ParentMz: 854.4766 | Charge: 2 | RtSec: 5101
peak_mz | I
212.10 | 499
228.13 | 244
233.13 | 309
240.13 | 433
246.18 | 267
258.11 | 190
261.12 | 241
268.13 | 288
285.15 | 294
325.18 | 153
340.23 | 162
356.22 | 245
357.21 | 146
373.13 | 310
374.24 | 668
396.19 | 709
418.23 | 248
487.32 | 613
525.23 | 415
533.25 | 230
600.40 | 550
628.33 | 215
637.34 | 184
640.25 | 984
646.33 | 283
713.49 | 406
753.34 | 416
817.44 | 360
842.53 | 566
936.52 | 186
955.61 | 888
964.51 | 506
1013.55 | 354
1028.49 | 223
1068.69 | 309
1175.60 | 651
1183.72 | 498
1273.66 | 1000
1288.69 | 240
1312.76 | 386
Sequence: (pyro)-EGVQEDILEILLNLK
Posterior probability: 75%
Other contenders: other, probability 25%
Observed mass: 1706.939 Da
Assigned peaks: 374.24 -> y3, 487.32 -> y4, 600.40 -> y5, 713.49 -> y6, 842.53 -> y7, 955.61 -> y8, 1068.69 -> y9, 1183.72 -> y10, 1312.76 -> y11, 268.13 -> b3, 396.19 -> b4, 525.23 -> b5, 640.25 -> b6, 753.34 -> b7, 357.21 -> y3-17, 240.13 -> a3, 228.13 -> internal VQ, 258.11 -> internal QE, 285.15 -> internal GVQ, 356.22 -> internal ILE, 373.13 -> internal QED

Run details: Protein digestion was performed with trypsin. Peptides were fragmented with HCD and the spectra were recorded on Orbitrap Fusion Lumos.